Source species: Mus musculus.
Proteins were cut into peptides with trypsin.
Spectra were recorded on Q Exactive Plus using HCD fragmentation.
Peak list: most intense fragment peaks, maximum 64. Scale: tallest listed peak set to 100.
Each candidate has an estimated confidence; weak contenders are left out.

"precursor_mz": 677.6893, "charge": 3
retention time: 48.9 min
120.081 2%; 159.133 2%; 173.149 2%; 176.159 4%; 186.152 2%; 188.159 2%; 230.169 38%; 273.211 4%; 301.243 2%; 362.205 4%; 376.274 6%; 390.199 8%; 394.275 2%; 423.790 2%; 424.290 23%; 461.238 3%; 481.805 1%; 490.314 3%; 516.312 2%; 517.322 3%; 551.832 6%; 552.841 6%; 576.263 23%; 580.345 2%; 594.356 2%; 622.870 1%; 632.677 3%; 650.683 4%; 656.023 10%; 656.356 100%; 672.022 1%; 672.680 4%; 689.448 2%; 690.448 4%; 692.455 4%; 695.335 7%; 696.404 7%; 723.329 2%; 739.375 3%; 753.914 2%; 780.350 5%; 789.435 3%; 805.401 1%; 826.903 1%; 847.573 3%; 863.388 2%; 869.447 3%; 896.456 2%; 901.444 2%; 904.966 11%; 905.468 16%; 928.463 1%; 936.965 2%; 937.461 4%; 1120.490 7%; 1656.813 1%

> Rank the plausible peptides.
[+229.1629]-C[+57.0215]ADFGM[+15.9949]AADK[+229.1629]NK[+229.1629]
Confidence: 0.99
Alternative assignments: -

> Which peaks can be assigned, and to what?
| m/z | ion |
|---|---|
| 120.08 | imm(F) |
| 230.17 | cleaved tag |
| 362.21 | a1 |
| 376.27 | y1 |
| 390.20 | b1 |
| 424.29 | y3(2+) |
| 461.24 | b2 |
| 481.81 | y4(2+) |
| 490.31 | y2 |
| 517.32 | y5(2+) |
| 552.84 | y6(2+) |
| 576.26 | b3 |
| 656.36 | precursor-64(3+) |
| 695.34 | a4 |
| 723.33 | b4 |
| 780.35 | b5 |
| 847.57 | y3 |
| 863.39 | b6-64 |
| 1120.49 | b9-64 |

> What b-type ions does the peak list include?
b1, b2, b3, b4 and b5.

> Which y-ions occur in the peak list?
y1, y2, y3, y4, y5 and y6.

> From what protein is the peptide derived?
Propionyl-CoA carboxylase beta chain, mitochondrial (Pccb, Q99MN9), residues 92 to 103.